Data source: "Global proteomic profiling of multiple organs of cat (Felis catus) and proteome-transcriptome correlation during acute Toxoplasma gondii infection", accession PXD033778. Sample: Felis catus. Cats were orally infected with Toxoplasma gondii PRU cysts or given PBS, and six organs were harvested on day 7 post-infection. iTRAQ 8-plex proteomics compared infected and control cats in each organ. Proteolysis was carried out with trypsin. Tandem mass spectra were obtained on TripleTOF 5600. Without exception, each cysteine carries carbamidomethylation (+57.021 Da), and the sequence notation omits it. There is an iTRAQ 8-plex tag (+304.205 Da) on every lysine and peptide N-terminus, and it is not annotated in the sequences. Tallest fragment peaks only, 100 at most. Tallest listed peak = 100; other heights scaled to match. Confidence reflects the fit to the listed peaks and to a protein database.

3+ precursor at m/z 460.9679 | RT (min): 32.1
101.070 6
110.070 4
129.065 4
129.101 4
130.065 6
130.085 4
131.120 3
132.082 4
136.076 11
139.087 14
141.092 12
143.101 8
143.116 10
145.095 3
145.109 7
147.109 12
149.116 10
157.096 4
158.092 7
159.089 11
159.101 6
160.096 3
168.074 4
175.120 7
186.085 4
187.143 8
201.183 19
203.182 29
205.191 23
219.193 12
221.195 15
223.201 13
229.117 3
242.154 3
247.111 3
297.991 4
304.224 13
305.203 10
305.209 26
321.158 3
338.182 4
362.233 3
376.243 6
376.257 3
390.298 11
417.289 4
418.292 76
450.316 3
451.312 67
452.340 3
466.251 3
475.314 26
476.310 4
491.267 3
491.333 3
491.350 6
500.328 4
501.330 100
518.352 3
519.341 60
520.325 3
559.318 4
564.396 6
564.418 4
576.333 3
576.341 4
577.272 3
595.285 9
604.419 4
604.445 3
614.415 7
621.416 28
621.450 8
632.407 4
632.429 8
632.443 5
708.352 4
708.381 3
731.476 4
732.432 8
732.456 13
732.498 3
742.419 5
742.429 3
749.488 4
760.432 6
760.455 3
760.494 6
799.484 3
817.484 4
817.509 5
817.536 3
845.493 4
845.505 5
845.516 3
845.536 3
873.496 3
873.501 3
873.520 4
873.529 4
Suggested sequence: LTIQGLK (medium, 80%) / something unlisted (very low, 20%)
Precursor neutral mass: 1379.882 Da
Interpreted peaks: 451.312 is y1+, 564.396 is y2+, 621.416 is y3+, 749.488 is y4+, 418.292 is b1+, 519.341 is b2+, 632.429 is b3+, 760.494 is b4+, 817.509 is b5+, 732.456 is y4-NH3+, 845.536 is y5-NH3+, 501.330 is b2-H2O+, 614.415 is b3-H2O+, 799.484 is b5-H2O+, 390.298 is a1+, 491.350 is a2+, 604.445 is a3+, 158.092 is int(QG-CO), 186.085 is int(QG), 101.070 is imm. Q, 305.209 is tag ion